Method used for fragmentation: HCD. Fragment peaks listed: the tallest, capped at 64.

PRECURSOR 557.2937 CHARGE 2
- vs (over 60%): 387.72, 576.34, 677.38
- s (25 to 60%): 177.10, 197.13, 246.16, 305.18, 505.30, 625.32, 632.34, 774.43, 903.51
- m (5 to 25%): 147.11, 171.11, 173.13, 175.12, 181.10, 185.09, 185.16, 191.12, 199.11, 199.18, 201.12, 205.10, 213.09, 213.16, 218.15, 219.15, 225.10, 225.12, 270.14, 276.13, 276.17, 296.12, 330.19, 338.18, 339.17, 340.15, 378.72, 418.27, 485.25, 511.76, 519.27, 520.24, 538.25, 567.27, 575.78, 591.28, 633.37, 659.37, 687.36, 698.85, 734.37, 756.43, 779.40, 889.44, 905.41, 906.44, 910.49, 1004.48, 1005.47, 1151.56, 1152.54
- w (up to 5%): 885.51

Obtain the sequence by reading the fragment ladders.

Neutral mass 1112.573 Da (precursor m/z 557.2937, 2+).

For the y series, read from the C-terminus and start from water plus a proton (19.018):
y1 147.11: +128.09 = K
y2 218.15: +71.04 = A
y3 305.18: +87.03 = S
y4 418.27: +113.09 = L/I
y5 505.30: +87.03 = S
y6 576.34: +71.04 = A
y7 677.38: +101.04 = T
y8 774.43: +97.05 = P
The last y ion falls 339.15 short of MH+, which corresponds to an open gap

For the b series, read from the N-terminus and start from a proton (1.007):
b(n) 225.12: +224.11 = an open gap
b(n) 340.15: +115.03 = D
b(n) 538.25: +198.10 = a gap that fits P + T (order open)

From these steps alone: [224.11]DPTASLSAK. Mass does not tell L from I, so L stands for either.

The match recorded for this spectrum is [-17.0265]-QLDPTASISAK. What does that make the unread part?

Gap 224.11 -> [-17.0265]-QL (224.116)
Calculated mass 1112.571 Da; observed 1112.573 Da.

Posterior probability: 99%
Ion assignments: 147.11 y1; 171.11 int(PT-CO); 181.10 int(PT-H2O); 185.09 int(DP-CO); 197.13 a2; 199.11 int(PT); 201.12 y2-NH3; 213.09 int(DP); 218.15 y2; 225.12 b2; 270.14 int(PTA); 305.18 y3; 330.19 y7-H2O++; 340.15 b3; 378.72 y8-H2O++; 387.72 y8++; 418.27 y4; 505.30 y5; 520.24 b5-H2O; 538.25 b5; 576.34 y6; 591.28 b6-H2O; 659.37 y7-H2O; 677.38 y7; 756.43 y8-H2O; 774.43 y8